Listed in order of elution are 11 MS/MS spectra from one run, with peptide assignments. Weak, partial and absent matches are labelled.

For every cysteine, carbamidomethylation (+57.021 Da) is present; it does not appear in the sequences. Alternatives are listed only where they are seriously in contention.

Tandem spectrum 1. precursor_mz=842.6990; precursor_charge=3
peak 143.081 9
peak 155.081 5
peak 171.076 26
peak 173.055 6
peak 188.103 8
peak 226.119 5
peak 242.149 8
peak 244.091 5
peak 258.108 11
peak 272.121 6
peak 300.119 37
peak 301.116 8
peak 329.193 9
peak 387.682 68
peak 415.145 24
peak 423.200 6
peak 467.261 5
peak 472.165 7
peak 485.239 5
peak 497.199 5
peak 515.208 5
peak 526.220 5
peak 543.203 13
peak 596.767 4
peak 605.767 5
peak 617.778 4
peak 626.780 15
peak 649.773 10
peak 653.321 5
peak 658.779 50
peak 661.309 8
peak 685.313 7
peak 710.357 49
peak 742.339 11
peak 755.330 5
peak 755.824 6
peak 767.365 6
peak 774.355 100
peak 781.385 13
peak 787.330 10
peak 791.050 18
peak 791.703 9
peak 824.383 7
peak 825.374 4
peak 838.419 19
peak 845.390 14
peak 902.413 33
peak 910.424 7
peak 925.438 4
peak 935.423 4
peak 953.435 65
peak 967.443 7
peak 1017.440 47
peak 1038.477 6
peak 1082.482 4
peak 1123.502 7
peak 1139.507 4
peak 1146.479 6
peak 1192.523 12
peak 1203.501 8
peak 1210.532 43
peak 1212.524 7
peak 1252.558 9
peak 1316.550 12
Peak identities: none made
Best hit: unknown
Measured neutral mass: 2525.075 Da

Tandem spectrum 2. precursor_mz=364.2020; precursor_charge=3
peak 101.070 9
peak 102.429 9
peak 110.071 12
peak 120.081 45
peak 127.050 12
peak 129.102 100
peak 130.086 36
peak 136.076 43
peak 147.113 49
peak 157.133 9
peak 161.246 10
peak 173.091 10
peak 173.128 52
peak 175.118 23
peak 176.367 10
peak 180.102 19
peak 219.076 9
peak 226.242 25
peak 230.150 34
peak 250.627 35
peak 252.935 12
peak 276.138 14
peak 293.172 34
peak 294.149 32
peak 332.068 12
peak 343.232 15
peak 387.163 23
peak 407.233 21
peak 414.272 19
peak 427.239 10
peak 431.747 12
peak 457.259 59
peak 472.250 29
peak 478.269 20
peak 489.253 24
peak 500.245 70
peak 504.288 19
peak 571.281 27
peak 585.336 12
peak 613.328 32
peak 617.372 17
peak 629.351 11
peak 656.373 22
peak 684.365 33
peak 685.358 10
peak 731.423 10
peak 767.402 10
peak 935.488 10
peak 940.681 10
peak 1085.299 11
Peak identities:
147.113: y1 +K
294.149: y2 +M[+15.9949]
407.233: y3 +L
478.269: y4 +A
431.747: y7^2 +RDI
489.253: y8^2 +D
500.245: b4
250.627: b4^2
613.328: b5 +I
684.365: b6 +A
129.102: y1-H2O
130.086: y1-NH3
230.150: y2-CH4SO
276.138: y2-H2O
343.232: y3-CH4SO
414.272: y4-CH4SO
457.259: y8-CH4SO^2
472.250: a4
585.336: a5
656.373: a6
387.163: int(DRD)
Best hit: LDRDIALM[+15.9949]K
Confidence: 99%
PTMs: oxidation on M8
Molecular formula: C46H83N13O15S
Matched intensity: 58%
Backbone bonds with an ion: 7 of 8
Measured neutral mass: 1089.584 Da
Termini: one end was not made by the enzyme
Stretches of unproven order: R3-D4

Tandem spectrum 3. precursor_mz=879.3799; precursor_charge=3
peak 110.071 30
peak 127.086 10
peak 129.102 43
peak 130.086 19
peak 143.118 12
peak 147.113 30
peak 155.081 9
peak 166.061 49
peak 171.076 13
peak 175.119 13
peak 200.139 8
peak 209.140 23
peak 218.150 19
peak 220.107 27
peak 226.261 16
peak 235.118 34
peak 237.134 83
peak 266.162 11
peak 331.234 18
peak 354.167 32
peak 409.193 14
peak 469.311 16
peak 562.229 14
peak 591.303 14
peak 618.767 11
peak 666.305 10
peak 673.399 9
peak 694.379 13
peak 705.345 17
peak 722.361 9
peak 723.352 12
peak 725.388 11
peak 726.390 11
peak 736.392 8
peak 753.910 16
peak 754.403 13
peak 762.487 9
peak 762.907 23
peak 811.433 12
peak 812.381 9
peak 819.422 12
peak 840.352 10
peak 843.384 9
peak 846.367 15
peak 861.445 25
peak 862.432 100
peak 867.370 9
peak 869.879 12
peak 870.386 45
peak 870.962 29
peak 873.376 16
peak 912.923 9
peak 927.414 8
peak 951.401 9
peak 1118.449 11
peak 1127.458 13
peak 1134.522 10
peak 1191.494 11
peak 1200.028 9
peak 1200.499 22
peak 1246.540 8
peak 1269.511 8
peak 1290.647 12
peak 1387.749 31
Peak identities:
147.113: y1 +K
218.150: y2 +A
331.234: y3 +L
673.399: y6 +RAD
927.414: y8 +D[+23.9581]D
1200.499: y20^2
237.134: b2 +VH
951.401: b7
562.229: b9^2 +GD
618.767: b10^2 +L
129.102: y1-H2O
130.086: y1-NH3
200.139: y2-H2O
1269.511: y11-H2O
1127.458: y19-H2O^2
1191.494: y20-H2O^2
666.305: b11-H2O^2
846.367: b14-H2O^2
209.140: a2
873.376: precursor-H2O^3
110.071: imm(H)
Best hit: VHKECCHGDLLECADDRADLAK with an aluminium ion in place of three protons (+23.958 Da) (unlocalised)
Confidence: 40%
Not ruled out: none of these (60%)
Measured neutral mass: 2635.118 Da

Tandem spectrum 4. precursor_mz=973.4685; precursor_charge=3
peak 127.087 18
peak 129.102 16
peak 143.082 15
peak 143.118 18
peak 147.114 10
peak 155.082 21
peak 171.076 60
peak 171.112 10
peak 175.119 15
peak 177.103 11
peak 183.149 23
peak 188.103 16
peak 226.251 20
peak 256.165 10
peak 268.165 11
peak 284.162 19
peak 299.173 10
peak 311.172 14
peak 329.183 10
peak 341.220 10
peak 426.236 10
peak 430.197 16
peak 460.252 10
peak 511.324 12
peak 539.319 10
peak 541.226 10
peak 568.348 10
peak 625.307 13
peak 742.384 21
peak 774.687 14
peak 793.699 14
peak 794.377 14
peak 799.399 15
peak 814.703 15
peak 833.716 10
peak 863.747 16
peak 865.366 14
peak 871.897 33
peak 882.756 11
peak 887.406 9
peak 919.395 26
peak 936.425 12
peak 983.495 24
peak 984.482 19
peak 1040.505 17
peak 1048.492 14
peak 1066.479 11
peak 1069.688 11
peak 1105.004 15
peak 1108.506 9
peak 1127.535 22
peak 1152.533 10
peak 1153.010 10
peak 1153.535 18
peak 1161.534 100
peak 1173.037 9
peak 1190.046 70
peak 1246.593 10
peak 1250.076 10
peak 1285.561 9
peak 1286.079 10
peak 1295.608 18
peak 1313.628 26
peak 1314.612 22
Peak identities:
175.119: y1 +R
1161.534: y26^2
1190.046: y27^2 +G
1246.593: y28^2 +I
882.756: y30^3 +GP
171.112: b2 +GL
329.183: b4 +TG
426.236: b5 +P
539.319: b6 +I
1152.533: y26-H2O^2
1153.010: y26-NH3^2
1314.612: y30-H2O^2
311.172: b4-H2O
143.118: a2
511.324: a6
268.165: int(GPI)
430.197: int(DKGE)
Best hit: GLTGPIGPPGPAGAPGDKGES[+79.9663]GPSGPAGPTGAR at M+1
Confidence: 25%
Not ruled out: GLTGPIGPPGPAGAPGDKGESGPS[+79.9663]GPAGPTGAR at M+1 (20%); GLTGPIGPPGPAGAPGDKGESGPSGPAGPT[+79.9663]GAR at M+1 (15%); none of these (40%)
These differ only in where the modification sits.
Measured neutral mass: 2917.384 Da (M+1 peak)

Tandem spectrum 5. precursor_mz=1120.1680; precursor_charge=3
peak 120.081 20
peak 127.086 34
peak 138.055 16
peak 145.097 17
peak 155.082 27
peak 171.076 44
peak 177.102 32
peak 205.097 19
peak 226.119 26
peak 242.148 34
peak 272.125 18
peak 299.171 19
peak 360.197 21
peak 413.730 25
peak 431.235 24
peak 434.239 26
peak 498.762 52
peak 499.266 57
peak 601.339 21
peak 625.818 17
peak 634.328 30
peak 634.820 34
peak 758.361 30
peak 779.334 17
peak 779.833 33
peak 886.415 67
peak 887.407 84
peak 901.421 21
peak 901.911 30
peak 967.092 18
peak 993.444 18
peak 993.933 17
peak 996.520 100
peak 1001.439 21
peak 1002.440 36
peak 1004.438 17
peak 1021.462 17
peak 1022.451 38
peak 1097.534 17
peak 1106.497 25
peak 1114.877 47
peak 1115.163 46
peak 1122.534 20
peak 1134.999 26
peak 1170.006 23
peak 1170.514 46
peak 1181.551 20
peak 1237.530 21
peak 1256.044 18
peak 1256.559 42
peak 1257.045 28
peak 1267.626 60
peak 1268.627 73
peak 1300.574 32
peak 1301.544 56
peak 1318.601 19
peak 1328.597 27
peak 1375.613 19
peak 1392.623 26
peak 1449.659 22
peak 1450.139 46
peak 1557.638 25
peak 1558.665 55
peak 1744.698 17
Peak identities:
1170.514: y12
205.097: b2 +GF
1449.659: b32^2
1318.601: y28-NH3^2
177.102: a2
120.081: imm(F)
Best hit: GFSGLDGAKGDAGPAGPKGEPGS[+79.9663]PGENGAPGQMGPR at M+1
Confidence: 15%
Not ruled out: GFS[+79.9663]GLDGAKGDAGPAGPKGEPGSPGENGAPGQMGPR at M+1 (15%); none of these (70%)
These differ only in where the modification sits.
Measured neutral mass: 3357.482 Da (M+1 peak)

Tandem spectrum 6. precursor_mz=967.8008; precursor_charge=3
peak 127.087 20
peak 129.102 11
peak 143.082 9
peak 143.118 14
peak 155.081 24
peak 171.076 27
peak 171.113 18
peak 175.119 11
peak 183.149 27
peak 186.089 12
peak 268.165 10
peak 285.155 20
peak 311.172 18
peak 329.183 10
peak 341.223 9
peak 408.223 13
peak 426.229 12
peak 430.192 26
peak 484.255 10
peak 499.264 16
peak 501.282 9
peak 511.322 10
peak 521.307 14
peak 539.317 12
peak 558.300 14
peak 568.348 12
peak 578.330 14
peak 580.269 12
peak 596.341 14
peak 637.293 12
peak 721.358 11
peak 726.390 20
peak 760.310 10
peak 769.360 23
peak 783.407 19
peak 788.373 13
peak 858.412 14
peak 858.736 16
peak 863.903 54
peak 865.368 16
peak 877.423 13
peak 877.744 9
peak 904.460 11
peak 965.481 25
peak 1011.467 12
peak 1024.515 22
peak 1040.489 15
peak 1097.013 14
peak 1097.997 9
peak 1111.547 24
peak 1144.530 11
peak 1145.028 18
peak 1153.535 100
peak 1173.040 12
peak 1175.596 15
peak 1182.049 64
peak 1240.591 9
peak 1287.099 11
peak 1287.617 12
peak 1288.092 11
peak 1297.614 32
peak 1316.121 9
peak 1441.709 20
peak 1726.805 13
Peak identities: none made
Best hit: unidentified
Measured neutral mass: 2900.381 Da

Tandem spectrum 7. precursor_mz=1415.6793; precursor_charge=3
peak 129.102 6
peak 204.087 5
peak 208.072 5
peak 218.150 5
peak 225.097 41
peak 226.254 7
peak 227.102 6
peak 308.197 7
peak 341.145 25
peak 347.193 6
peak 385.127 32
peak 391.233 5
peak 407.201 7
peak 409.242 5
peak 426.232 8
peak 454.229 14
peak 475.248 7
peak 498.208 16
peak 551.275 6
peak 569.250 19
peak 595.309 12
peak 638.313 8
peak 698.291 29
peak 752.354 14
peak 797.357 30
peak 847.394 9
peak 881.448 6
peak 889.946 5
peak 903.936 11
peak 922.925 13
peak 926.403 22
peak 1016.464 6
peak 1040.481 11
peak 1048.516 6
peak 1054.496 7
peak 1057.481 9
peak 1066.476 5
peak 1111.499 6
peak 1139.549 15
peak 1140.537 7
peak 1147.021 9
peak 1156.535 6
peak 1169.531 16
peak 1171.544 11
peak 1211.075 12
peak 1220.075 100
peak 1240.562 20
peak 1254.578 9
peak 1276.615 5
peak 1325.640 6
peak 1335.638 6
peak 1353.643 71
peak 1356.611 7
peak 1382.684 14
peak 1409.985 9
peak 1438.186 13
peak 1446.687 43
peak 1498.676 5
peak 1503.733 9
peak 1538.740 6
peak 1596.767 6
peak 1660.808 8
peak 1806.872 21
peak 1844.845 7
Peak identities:
391.233: y3 +MIK
551.275: y4 +C
926.403: y7 +SQC
889.946: y15^2
129.102: y1-H2O
881.448: y15-NH3^2
847.394: b8-H2O
1054.496: b19-H2O^2
Best hit: FGDDGFLIHLDNARGFGRHSHDEISILSPLSQCCMIK at M+2
Confidence: 45%
Not ruled out: FGDDGFLIHLDN[+0.9840]ARGFGRHSHDEISILSPLSQCCMIK at M+1 (10%); none of these (45%)
Deamidation and a 13C precursor both add about 1 Da.
Measured neutral mass: 4244.016 Da (M+2 peak)

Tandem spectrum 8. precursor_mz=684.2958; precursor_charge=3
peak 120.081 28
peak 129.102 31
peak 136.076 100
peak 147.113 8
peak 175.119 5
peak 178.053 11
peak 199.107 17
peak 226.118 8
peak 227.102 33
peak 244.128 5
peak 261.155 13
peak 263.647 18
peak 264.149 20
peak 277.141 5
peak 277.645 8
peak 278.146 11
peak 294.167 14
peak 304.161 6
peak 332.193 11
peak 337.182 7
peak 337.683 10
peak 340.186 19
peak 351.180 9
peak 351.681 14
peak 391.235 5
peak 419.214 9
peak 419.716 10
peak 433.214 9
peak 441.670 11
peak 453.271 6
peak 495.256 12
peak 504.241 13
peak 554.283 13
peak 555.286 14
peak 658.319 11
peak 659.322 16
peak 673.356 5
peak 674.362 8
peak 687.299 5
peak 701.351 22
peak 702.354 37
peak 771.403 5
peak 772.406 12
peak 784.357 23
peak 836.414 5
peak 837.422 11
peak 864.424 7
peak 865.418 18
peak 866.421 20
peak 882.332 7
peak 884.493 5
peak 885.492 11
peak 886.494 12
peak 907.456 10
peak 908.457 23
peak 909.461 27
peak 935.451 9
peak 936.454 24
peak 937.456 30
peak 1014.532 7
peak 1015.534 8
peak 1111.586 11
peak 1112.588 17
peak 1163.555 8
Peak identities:
147.113: y1 +K
261.155: y2 +N
332.193: y3 +A
495.256: y4 +Y
658.319: y5 +Y
771.403: y6 +L
884.493: y7 +L
129.102: y1-H2O
244.128: y2-NH3
340.186: int(PEL)
453.271: int(PELL)
120.081: imm(F)
136.076: imm(Y)
659.322: y5 13C
772.406: y6 13C
885.492: y7 13C
886.494: y7 13C2
Best hit: HPY[+79.9663]FY[+79.9663]APELLYYANK at M+2
Confidence: 90%
PTMs: phosphorylation on Y3 and phosphorylation on Y5
Molecular formula: C94H127N19O29P2
Matched intensity: 33%
Backbone bonds with an ion: 7 of 14
Measured neutral mass: 2049.866 Da (M+2 peak)
Stretches of unproven order: H1-E8

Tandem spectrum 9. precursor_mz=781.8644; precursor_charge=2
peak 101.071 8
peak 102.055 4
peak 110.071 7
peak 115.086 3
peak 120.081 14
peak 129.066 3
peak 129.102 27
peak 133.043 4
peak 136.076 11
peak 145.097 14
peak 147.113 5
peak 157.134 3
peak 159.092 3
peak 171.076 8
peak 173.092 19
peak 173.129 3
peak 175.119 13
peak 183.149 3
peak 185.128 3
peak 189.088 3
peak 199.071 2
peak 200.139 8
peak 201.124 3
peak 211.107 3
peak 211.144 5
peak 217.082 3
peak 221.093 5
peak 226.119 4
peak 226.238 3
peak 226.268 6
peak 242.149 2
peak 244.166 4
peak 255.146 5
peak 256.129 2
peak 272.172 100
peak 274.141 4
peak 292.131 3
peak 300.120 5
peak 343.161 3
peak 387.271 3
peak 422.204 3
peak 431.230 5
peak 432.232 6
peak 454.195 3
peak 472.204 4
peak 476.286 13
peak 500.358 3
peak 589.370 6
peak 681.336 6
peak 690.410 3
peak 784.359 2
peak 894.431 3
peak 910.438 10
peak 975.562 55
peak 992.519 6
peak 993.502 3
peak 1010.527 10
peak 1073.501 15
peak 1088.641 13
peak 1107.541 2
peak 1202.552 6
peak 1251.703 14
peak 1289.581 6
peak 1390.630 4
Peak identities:
175.119: y1 +R
272.172: y2 +P
681.336: y5 +FFN[+0.9840]
910.438: y7 +QT
1073.501: y8 +Y
1202.552: y9 +E
1289.581: y10 +S
1390.630: y11 +T
173.092: b2 +TA
274.141: b3 +T
255.146: y2-NH3
256.129: b3-H2O
343.161: b4-H2O
472.204: b5-H2O
145.097: a2
171.076: int(TS-H2O)
189.088: int(TS)
199.071: int(SE-H2O)
217.082: int(SE)
292.131: int(YQ)
101.071: imm(Q)
102.055: imm(E)
120.081: imm(F)
136.076: imm(Y)
Best hit: TATSEYQTFFN[+0.9840]PR
Confidence: 90%
PTMs: deamidation on N11
Molecular formula: C70H99N17O24
Matched intensity: 51%
Backbone bonds with an ion: 8 of 12
Measured neutral mass: 1561.714 Da
Stretches of unproven order: T1-A2, Q7-T8, F9-N11

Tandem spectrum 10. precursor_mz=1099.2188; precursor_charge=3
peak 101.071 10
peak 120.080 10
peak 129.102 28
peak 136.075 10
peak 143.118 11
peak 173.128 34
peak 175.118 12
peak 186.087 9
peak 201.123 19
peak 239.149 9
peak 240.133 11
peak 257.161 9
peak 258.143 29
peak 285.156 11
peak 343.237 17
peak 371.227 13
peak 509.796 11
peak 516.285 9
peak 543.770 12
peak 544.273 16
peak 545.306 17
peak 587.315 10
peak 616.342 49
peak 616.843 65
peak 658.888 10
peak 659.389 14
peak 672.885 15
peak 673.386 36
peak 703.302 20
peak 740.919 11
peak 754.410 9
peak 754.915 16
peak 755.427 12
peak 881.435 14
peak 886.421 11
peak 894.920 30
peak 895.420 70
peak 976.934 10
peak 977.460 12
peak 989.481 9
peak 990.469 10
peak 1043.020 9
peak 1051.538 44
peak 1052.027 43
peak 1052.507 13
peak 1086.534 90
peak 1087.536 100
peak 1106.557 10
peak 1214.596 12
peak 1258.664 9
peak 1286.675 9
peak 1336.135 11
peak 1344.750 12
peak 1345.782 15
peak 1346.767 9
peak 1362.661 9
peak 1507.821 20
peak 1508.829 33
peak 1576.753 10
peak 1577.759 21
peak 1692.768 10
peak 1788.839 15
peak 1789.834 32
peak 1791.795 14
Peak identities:
175.118: y1 +R
545.306: y5
989.481: y9
1086.534: y10 +P
543.770: y10^2
1214.596: y11 +Q
1576.753: y15
1788.839: y17 +PN[+0.9840]
894.920: y17^2
201.123: b2 +SI
258.143: b3 +G
371.227: b4 +I
616.342: b12^2
1344.750: b13 +I
672.885: b13^2
1507.821: b14 +Y
754.410: b14^2
240.133: b3-H2O
173.128: a2
285.156: int(NIG)
101.071: imm(Q)
120.080: imm(F)
136.075: imm(Y)
616.843: b12^2 13C
754.915: b14^2 13C
1087.536: y10 13C
1508.829: b14 13C
Best hit: SIGIQKPVGHVDIYPN[+0.9840]GGTFQPGCNIGEAIR
Confidence: 90%
PTMs: deamidation on N16
Molecular formula: C145H227N41O45S
Matched intensity: 52%
Backbone bonds with an ion: 12 of 30
Measured neutral mass: 3294.635 Da
Stretches of unproven order: S1-I2, Q5-D12, P15-N16, G17-F20, G23-I26, G27-I30

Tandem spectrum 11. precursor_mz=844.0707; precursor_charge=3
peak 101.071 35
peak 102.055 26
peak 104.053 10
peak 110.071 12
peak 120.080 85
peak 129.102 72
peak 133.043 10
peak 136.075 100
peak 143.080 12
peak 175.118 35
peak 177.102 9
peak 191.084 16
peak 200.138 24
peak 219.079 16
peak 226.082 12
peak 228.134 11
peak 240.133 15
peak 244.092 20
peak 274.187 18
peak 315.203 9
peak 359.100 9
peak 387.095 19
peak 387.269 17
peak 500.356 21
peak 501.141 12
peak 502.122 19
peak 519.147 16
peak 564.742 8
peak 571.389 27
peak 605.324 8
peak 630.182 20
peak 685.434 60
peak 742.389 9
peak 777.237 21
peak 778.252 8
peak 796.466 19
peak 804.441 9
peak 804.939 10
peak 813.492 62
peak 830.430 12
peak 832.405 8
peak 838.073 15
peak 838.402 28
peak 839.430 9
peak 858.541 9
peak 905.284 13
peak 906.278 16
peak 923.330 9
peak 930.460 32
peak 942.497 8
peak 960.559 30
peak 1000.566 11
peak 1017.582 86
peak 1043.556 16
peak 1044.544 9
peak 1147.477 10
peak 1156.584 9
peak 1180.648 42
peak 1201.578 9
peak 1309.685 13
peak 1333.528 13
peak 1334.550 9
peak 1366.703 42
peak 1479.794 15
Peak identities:
175.118: y1 +R
274.187: y2 +V
387.269: y3 +I
500.356: y4 +L
571.389: y5 +A
685.434: y6 +N
813.492: y7 +Q
960.559: y8 +F
1017.582: y9 +G
1180.648: y10 +Y
1309.685: y11 +E
1366.703: y12 +G
1479.794: y13 +L
804.441: y14^2 +K
942.497: y16^2 +FE
1201.578: y20^2
244.092: b2 +QN[+0.9840]
519.147: b4 +CD
923.330: b7 +QFE
796.466: y7-NH3
1000.566: y9-NH3
226.082: b2-H2O
387.095: b3-NH3
501.141: b4-H2O
502.122: b4-NH3
630.182: b5-NH3
777.237: b6-NH3
906.278: b7-NH3
1147.477: b9-NH3
1333.528: b11-NH3
101.071: a1
838.073: precursor-H2O^3
838.402: precursor-NH3^3
102.055: imm(E)
120.080: imm(F)
133.043: imm(C(cam))
136.075: imm(Y)
804.939: y14^2 13C
Best hit: QN[+0.9840]CDQFEKLGEYGFQNALIVR
Confidence: 99%
PTMs: deamidation on N2
Molecular formula: C111H168N30O36S
Matched intensity: 73%
Backbone bonds with an ion: 18 of 20
Measured neutral mass: 2529.190 Da
Stretches of unproven order: C3-D4, F6-E7

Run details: Species of origin: Homo sapiens. Metaproteomes of ancient human teeth from historic sites were characterised by shotgun proteomics to identify human and microbial proteins and their origins. Several teeth were each analysed as multiple sub-samples, using an iterative database search strategy. Experimental condition: material: ancient tooth. Digestion enzyme: trypsin. Mass spectrometer used: Orbitrap Exploris 480.